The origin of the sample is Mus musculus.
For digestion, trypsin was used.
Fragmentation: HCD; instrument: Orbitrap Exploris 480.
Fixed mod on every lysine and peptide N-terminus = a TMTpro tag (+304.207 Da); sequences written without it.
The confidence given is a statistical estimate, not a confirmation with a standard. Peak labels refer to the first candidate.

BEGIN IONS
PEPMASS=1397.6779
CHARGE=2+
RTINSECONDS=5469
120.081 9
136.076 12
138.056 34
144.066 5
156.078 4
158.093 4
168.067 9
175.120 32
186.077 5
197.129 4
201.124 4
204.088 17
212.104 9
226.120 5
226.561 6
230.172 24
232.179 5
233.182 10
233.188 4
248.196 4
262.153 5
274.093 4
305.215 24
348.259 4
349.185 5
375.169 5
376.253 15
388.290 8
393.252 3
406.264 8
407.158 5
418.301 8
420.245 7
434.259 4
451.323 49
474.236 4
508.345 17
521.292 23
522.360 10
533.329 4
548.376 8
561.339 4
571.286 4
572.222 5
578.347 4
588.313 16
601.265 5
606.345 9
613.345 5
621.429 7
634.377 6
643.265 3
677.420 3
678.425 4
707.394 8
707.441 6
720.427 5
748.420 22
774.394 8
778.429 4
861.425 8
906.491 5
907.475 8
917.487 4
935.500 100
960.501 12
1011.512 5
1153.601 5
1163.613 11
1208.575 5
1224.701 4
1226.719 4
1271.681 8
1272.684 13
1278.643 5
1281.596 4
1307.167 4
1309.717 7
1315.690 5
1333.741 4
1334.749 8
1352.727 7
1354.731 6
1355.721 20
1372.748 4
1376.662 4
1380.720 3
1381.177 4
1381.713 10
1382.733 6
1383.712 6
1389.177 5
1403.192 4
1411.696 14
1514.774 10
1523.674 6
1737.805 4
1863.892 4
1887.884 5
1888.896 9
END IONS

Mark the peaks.
y1 +R at 175.120, y5 at 588.313, y6 +W at 774.394, y7 +S at 861.425, y11 at 1271.681, y13 +DQ at 1514.774, y16 +EED at 1887.884, b1 +A at 376.253, b3 +TE at 606.345, b4 +T at 707.394, b5 +A at 778.429, b6 +E at 907.475, b11 at 1523.674, y1-NH3 at 158.093, y4-NH3 at 474.236, y5-NH3 at 571.286, a1 at 348.259, a3 at 578.347, precursor-NH3++ at 1389.177, cleaved tag at 305.215, y11 isotope at 1272.684, y16 isotope at 1888.896

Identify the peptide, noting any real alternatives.
1. ATETAEEEDDQPLSLSWPTNTR | 99%

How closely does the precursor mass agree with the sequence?
The computed m/z is 1397.6706; the error is therefore +5.3 ppm.

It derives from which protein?
Sodium/potassium/calcium exchanger 2 (Slc24a2, Q8BUN9), residues 452 to 473.